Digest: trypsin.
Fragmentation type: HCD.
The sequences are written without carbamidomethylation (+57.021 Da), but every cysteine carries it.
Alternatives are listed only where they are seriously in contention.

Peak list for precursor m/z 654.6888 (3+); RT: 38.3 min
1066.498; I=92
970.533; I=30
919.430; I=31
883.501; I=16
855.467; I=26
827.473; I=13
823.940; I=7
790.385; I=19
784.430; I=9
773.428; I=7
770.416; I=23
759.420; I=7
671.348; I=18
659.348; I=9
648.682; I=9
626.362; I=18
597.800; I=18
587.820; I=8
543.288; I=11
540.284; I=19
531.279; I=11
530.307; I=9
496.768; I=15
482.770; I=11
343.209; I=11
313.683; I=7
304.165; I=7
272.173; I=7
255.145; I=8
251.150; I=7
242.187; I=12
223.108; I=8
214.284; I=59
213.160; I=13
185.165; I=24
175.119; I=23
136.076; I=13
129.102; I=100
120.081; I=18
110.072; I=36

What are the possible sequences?
  DRLALSQAHSLVQAEAPR: 99%

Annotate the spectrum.
imm H	110.072
y9	970.533
b8	855.467
y1	175.119
y7	770.416
b10++	540.284
y6	671.348
y8	883.501
b9++	496.768
a8	827.473
b10-H2O++	531.279
y5	543.288
y3	343.209
b7	784.430
precursor-H2O+++	648.682
y2-NH3	255.145
b11-H2O++	587.820
y2	272.173

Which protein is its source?
Mitochondrial import inner membrane translocase subunit Tim29 (TIMM29, Q9BSF4, Homo sapiens), residues 243 to 260.

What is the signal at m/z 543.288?
m/z 543.288, ion y5, the last 5 residues (AEAPR), charge 1+.

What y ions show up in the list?
y1, y2, y3, y5, y6, y7, y8 and y9.